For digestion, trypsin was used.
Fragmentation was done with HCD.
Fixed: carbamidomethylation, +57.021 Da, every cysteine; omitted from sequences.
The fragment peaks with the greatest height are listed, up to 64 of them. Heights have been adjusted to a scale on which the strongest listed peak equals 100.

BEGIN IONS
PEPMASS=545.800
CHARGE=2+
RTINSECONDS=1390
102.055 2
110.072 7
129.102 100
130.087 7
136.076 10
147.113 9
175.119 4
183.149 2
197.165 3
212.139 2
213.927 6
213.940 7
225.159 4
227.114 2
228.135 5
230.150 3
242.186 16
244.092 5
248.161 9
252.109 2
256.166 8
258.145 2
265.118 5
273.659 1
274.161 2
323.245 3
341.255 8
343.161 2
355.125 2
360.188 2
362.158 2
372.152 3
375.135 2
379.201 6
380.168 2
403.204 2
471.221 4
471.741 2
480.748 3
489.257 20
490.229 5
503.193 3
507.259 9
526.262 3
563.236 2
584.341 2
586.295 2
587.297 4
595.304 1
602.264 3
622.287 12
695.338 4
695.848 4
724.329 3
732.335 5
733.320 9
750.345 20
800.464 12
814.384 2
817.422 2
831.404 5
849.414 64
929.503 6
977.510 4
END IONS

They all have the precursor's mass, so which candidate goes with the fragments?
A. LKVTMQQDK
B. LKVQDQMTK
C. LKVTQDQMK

Answer: B
Matches among the b and y ions: 7 for A, 12 for B and 7 for C.

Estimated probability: 0.99
Peaks accounted for: 147.113: y1+, 248.161: y2+, 379.201: y3+, 507.259: y4+, 622.287: y5+, 750.345: y6+, 849.414: y7+, 977.510: y8+, 489.257: y8++, 242.186: b2+, 341.255: b3+, 584.341: b5+, 129.102: y1-H2O+, 130.087: y1-NH3+, 230.150: y2-H2O+, 490.229: y4-NH3+, 732.335: y6-H2O+, 733.320: y6-NH3+, 831.404: y7-H2O+, 480.748: y8-NH3++, 225.159: b2-NH3+, 323.245: b3-H2O+, 228.135: internal-VQ, 244.092: internal-QD, 343.161: internal-VQD, 372.152: internal-QDQ, 375.135: internal-DQM, 471.221: internal-VQDQ, 503.193: internal-QDQM